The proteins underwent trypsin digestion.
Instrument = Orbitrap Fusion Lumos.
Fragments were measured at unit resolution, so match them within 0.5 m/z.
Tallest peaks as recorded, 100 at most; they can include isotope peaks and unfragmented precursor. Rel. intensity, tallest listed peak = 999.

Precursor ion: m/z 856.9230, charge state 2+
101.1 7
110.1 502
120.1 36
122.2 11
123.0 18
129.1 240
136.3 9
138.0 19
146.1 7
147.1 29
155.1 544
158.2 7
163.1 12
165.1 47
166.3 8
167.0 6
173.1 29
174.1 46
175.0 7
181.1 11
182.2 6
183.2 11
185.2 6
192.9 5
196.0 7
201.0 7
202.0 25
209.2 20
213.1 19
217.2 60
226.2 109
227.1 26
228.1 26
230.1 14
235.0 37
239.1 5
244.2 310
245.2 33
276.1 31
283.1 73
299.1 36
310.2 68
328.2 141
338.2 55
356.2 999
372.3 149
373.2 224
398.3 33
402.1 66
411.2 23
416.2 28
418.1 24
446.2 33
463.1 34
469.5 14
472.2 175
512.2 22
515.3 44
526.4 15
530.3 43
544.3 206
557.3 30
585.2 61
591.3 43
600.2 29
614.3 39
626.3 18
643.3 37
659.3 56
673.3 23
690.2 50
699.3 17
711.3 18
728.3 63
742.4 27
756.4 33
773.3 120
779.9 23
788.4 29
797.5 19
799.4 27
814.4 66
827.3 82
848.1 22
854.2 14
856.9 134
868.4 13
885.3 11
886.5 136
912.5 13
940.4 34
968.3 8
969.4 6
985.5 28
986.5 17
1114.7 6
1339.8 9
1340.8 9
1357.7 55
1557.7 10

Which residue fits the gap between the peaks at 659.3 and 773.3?
A residue mass of 114.0, that of asparagine (N), matches the observed gap of 114.0.

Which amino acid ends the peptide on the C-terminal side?
Lysine, written K.

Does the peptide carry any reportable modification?
None.

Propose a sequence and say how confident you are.
* NEEPYGHLNPKWTK, probability 99%

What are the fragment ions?
110.1 imm H, 129.1 y1-H2O+, 147.1 y1+, 226.2 b2-H2O+, 244.2 b2+, 356.2 b3-NH3+, 373.2 b3+, 416.2 y3-H2O+, 512.2 y8++, 544.3 y4-H2O+, 659.3 y5+, 673.3 b6-NH3+, 690.2 b6+, 756.4 y6-NH3+, 773.3 y6+, 827.3 b7+, 848.1 precursor-H2O++, 886.5 y7+, 940.4 b8+

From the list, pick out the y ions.
y1, y5, y6, y7 and y8.